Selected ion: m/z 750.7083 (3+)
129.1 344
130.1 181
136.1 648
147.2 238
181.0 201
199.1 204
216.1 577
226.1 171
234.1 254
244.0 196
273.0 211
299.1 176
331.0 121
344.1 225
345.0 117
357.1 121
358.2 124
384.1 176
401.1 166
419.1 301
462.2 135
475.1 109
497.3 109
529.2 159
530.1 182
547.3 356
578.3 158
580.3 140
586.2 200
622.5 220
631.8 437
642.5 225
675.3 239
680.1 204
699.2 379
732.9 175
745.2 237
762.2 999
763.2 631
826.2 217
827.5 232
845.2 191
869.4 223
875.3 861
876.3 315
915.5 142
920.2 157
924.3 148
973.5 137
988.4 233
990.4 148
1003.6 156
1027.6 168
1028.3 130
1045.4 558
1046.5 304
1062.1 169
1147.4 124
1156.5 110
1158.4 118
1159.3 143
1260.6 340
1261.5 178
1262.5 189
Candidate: SQGQGQLYQSQGLLSQQGQSK
Confidence in the match: 99%
Could also be: nothing close
Molecular formula: C93H152N30O35; Calculated mass: 2249.1036 Da; Precursor error: -0.3 ppm; Bonds covered: 15 of 20; Residues the ladder does not order: S1-Q2, G5-Q6, Y8-Q9, S10-Q11, G18-Q19
Peaks accounted for:
147.2,y1+
234.1,y2+
419.1,y4+
547.3,y5+
675.3,y6+
762.2,y7+
875.3,y8+
988.4,y9+
1045.4,y10+
1260.6,y12+
216.1,b2+
273.0,b3+
401.1,b4+
586.2,b6+
699.2,b7+
990.4,b9+
1262.5,b12+
631.8,b12++
129.1,y1-H2O+
344.1,y3-H2O+
529.2,y5-H2O+
199.1,b2-NH3+
384.1,b4-NH3+
530.1,y5-NH3+ or b10-H2O++
136.1,imm. Y
763.2,y7+ M+1
876.3,y8+ M+1
1046.5,y10+ M+1
1261.5,y12+ M+1

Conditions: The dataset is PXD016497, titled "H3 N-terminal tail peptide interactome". The sample was sourced from Xenopus laevis. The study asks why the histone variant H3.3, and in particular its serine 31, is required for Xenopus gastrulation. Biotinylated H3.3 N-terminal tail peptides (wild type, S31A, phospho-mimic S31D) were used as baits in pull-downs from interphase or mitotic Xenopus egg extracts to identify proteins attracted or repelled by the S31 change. Sample conditions: material: egg extract; extract: biotinylated H3.3 N-terminal tail peptide pull-down, streptavidin beads. The peptides result from digestion with trypsin. Spectra from Orbitrap Fusion, fragmentation method HCD. Fragments were measured at unit resolution, so match them within 0.5 m/z.